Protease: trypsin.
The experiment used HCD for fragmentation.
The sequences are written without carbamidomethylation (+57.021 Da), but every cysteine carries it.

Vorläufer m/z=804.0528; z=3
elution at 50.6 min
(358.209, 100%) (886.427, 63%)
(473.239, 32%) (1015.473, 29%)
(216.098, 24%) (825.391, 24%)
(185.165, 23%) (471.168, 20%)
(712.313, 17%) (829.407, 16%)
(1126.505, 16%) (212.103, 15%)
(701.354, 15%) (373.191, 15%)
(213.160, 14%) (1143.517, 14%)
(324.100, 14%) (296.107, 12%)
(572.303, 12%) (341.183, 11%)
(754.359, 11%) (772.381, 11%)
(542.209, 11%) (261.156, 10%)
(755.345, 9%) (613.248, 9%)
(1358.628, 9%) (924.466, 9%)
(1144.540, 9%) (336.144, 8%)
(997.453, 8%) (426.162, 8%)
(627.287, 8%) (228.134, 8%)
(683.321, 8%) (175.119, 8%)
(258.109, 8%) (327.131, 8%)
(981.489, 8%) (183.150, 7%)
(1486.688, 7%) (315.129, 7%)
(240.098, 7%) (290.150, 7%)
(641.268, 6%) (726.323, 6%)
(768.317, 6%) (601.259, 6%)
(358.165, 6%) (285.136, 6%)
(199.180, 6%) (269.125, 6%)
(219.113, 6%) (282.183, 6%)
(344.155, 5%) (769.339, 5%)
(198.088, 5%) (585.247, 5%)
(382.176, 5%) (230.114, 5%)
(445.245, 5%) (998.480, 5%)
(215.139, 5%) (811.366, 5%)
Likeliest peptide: VICYFAAVGASQQEGGAEVDPNK
Confidence: 99%
PTMs: only the fixed ones
Chemical formula: C104H160N28O36S
Mass error: +3.9 ppm
Intensity explained: 80%
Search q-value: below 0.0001
Labelled peaks: 261.156 y2, 358.209 y3, 473.239 y4, 572.303 y5, 701.354 y6, 772.381 y7, 829.407 y8, 886.427 y9, 1015.473 y10, 1143.517 y11, 1358.628 y13, 1486.688 y15, 213.160 b2, 373.191 b3, 683.321 b5, 754.359 b6, 825.391 b7, 924.466 b8, 981.489 b9, 341.183 y3-NH3, 997.453 y10-H2O, 1126.505 y11-NH3, 627.287 y12-H2O^2, 185.165 a2, 198.088 int. SQ-H2O, 212.103 int. PN, 216.098 int. SQ, 219.113 int. FA, 228.134 int. AVG, 230.114 int. QE-CO, 240.098 int. QE-H2O, 258.109 int. QE, 290.150 int. FAA, 296.107 int. CY-CO, 315.129 int. QEG, 324.100 int. CY, 327.131 int. DPN, 344.155 int. SQQ, 382.176 int. YFA, 471.168 int. CYF, 542.209 int. CYFA